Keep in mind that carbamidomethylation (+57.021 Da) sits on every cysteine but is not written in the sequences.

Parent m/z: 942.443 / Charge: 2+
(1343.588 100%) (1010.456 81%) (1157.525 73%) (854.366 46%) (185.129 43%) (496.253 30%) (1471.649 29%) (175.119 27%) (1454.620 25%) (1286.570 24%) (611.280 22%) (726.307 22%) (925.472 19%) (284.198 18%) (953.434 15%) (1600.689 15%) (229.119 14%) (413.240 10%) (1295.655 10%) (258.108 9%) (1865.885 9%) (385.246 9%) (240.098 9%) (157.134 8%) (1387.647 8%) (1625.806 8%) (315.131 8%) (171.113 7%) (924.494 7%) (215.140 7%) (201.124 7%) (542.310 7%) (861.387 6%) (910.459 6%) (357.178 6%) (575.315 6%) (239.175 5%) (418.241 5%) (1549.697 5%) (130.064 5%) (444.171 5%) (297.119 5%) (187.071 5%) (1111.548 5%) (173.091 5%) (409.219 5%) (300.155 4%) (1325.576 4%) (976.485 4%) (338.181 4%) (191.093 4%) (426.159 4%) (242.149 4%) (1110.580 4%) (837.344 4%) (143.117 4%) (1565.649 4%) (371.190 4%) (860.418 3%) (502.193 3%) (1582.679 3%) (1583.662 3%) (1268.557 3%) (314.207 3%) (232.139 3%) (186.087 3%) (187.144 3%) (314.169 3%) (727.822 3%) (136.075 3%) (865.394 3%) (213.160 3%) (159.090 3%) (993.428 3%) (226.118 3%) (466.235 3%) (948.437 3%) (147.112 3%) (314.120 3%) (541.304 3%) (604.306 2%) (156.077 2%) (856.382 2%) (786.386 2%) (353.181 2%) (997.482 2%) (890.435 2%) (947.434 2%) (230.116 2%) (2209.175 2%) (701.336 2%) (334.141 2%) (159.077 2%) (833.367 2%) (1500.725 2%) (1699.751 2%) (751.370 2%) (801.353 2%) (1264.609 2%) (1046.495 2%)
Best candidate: LAVEQGEFGVQDDSAYR
Conf.: 0.99
Close rivals: none found
Modified residues: none; Intensity explained: 76%; Bond coverage: 15 of 16; From protein: A-factor receptor protein (arpA5, A0ABY3Z4D7)
Annotated peaks:
- 136.075: imm. Y
- 143.117: internal AV-CO
- 157.134: a2
- 159.077: internal SA
- 171.113: internal AV
- 175.119: y1
- 185.129: b2
- 186.087: internal QG
- 187.071: internal GE
- 201.124: internal VE-CO
- 229.119: internal VE
- 230.116: internal EQ-CO
- 240.098: internal EQ-H2O
- 258.108: internal EQ
- 284.198: b3
- 297.119: internal EQG-H2O
- 300.155: internal AVE
- 315.131: internal EQG
- 334.141: internal GEF
- 338.181: y2
- 357.178: internal VEQ
- 385.246: a4
- 409.219: y3
- 413.240: b4
- 444.171: internal EQGE
- 496.253: y4
- 541.304: b5
- 611.280: y5
- 726.307: y6
- 837.344: y7-NH3
- 854.366: y7
- 953.434: y8
- 993.428: y9-NH3
- 1010.456: y9
- 1157.525: y10
- 1268.557: y11-H2O
- 1286.570: y11
- 1325.576: y12-H2O
- 1343.588: y12
- 1454.620: y13-NH3
- 1471.649: y13
- 1582.679: y14-H2O
- 1583.662: y14-NH3
- 1600.689: y14
- 1699.751: y15

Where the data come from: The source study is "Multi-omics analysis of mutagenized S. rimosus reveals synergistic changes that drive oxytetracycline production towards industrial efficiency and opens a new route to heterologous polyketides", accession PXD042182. organism=Streptomyces rimosus subsp. rimosus. Conditions of this sample: material: cells. The peptides come from proteins digested with trypsin. Measured on Q Exactive HF. Charge deconvolution was applied to those fragments whose charge was readable.